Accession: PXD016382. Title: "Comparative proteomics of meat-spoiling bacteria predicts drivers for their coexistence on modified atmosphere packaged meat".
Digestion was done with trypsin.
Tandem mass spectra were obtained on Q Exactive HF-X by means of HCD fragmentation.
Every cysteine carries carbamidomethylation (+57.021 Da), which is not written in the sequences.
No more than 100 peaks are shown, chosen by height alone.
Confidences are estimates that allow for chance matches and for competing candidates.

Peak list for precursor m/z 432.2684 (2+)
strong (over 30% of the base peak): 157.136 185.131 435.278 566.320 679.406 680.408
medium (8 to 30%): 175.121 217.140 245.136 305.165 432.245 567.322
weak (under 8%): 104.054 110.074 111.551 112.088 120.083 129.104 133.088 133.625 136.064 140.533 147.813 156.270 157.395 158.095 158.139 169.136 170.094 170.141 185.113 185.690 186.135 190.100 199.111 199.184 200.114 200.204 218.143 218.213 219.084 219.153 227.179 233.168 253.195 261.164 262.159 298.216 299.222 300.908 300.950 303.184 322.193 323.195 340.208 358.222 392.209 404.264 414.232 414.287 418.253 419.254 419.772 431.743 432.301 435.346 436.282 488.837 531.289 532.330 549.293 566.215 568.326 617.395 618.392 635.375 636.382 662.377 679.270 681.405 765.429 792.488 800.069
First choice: AIIMLFR (confident, 99%)
Modifications: none
Calculated monoisotopic mass: 862.5099 Da
Share of listed intensity explained: 86%
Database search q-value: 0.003
Source protein: Quinol oxidase subunit 1 (qoxB, A0A2X0QZM3)
Protein positions: 67-73
Specificity: one end was not made by the enzyme
Residues the ladder does not order: none
What each peak is: y1 175.121, y2 322.193, y3 435.278, y4 566.320, y5 679.406, y5++ 340.208, y6 792.488, b2 185.131, b3 298.216, y1-NH3 158.095, y2-NH3 305.165, y3-NH3 418.253, y4-NH3 549.293, y5-NH3 662.377, a2 157.136, II-CO internal 199.184, IM-CO internal 217.140, II internal 227.179, LF-CO internal 233.168, IM internal 245.136, LF internal 261.164, IIM internal 358.222, M immonium 104.054, R-NH3 immonium 112.088, F immonium 120.083, a2 M+1 158.139, b2 M+1 186.135, IM-CO internal M+1 218.143, b3 M+1 299.222, y2 M+1 323.195, y3-NH3 M+1 419.254, y3 M+1 436.282, y4 M+1 567.322, y4 M+2 568.326, y5 M+1 680.408